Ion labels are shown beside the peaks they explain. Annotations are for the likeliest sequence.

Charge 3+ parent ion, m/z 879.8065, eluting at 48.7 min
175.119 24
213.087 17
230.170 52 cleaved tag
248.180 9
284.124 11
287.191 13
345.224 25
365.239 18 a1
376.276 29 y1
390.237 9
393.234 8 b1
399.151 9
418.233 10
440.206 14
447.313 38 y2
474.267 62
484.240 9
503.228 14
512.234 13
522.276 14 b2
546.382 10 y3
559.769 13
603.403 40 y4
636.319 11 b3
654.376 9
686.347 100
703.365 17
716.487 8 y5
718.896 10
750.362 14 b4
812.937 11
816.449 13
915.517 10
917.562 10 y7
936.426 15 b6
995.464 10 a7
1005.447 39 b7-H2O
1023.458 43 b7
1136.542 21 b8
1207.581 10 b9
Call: [TMT6plex]-YENNEGSLAETVAISNLGVAK[TMT6plex] (0.99)
PTMs: a TMT 6/10/11-plex tag on the N-terminus and a TMT 6/10/11-plex tag on K21 | Theoretical neutral mass: 2636.4063 Da | Share of listed intensity explained: 48% | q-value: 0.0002 | Order taken from the database: E5-G6, E10-I14, S15-N16

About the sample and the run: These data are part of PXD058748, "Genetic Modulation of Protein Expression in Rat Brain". Taxonomy: Rattus norvegicus. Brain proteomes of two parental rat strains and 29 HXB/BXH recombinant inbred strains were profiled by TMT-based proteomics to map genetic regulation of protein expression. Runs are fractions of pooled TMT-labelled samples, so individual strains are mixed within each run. Sample conditions: material: whole brain. The enzyme used for digestion was trypsin. The mass spectrometer used was Orbitrap Fusion, with HCD as the fragmentation method.